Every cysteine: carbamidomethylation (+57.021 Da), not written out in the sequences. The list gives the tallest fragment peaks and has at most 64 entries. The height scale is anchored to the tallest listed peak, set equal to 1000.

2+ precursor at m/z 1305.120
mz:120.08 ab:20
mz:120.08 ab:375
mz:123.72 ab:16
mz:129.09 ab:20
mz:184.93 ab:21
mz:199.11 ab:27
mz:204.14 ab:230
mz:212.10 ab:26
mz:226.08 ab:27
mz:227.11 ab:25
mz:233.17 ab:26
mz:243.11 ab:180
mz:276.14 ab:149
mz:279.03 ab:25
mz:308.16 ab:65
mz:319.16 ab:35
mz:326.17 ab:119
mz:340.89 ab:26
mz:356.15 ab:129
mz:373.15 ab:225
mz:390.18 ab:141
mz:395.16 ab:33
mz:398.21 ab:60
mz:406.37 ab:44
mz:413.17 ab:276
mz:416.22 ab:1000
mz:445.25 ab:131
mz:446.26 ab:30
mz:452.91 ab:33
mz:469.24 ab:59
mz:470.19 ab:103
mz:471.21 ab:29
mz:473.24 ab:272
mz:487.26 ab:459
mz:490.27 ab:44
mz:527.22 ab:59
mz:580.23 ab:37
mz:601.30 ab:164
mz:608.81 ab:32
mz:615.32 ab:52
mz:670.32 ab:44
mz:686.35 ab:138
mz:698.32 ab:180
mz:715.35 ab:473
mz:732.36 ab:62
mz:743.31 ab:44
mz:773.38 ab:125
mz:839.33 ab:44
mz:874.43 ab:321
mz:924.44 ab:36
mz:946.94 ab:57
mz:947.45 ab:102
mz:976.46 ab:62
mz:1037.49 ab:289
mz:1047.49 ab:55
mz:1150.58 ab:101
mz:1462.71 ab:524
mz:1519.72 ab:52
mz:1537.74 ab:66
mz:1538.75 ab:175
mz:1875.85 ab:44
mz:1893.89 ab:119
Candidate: QTLFQN[Deamidated]PEEGWQLYTSAQAPDGK (40%); QTLFQ[Deamidated]NPEEGWQLYTSAQAPDGK (25%); QTLFQNPEEGWQ[Deamidated]LYTSAQAPDGK (25%)
The doubt is over which residue is modified.
Protein: Noelin-2 (OLFM2, O95897)
Assignments for the leading candidate: Imm-F at 120.08, int(PE-CO) at 199.11, y2+ at 204.14, b2-H2O+ at 212.10, int(PE) at 227.11, int(FQ) at 276.14, y3+ at 319.16, b3-NH3+ at 326.17, int(PEE) at 356.15, int(EGW) at 373.15, y4-H2O+ at 398.21, int(PEEG) at 413.17, y4+ at 416.22, y5-H2O+ at 469.24, int(QN[Deamidated]PE) at 470.19, b4-NH3+ at 473.24, y5+ at 487.26, b4+ at 490.27, b5-NH3+ at 601.30, y6+ at 615.32, y7+ at 686.35, b6-H2O+ at 715.35, y8+ at 773.38, y9+ at 874.43, y10+ at 1037.49, y11+ at 1150.58

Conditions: The sample was obtained from Homo sapiens. The fragmentation method was HCD.